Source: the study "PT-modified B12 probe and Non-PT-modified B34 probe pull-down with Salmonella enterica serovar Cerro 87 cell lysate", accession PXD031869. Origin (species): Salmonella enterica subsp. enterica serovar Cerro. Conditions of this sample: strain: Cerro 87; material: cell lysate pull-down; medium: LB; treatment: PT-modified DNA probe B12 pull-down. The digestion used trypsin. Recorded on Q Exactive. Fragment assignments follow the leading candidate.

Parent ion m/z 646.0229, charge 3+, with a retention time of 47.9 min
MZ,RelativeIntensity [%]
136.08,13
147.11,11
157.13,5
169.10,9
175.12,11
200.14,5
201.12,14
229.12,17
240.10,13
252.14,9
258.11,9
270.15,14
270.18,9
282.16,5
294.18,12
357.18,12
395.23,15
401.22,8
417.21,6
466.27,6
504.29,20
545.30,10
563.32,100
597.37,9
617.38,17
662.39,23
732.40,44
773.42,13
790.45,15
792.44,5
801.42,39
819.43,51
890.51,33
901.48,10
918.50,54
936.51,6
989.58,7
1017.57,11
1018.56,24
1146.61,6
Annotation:
m/z 136.08: Imm-Y
m/z 147.11: y1
m/z 169.10: int(PA)
m/z 201.12: int(LD-CO)
m/z 229.12: int(LD)
m/z 240.10: int(EQ-H2O)
m/z 252.14: int(PAT-H2O)
m/z 258.11: int(EQ)
m/z 270.15: int(PAT)
m/z 282.16: y5++
m/z 294.18: y2
m/z 357.18: int(VEQ)
m/z 395.23: y3
m/z 401.22: b7-H2O++
m/z 417.21: int(PATF)
m/z 466.27: y4
m/z 504.29: b4
m/z 545.30: y5-H2O
m/z 563.32: y5
m/z 617.38: b5
m/z 662.39: y6
m/z 732.40: b6
m/z 790.45: y7
m/z 801.42: b7-H2O
m/z 819.43: b7
m/z 890.51: a8
m/z 901.48: b8-NH3
m/z 918.50: b8
m/z 989.58: a9
m/z 1017.57: b9
m/z 1018.56: y9
m/z 1146.61: b10
Potential peptides:
  RYALLDSVVEQVPATFK | 99%
Formula: C89H142N22O26; Monoisotopic mass: 1935.0466 Da; Matched intensity: 91%; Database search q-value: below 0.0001; Measured neutral mass: 1935.047 Da; Order not fixed by the main ion series: R1-L4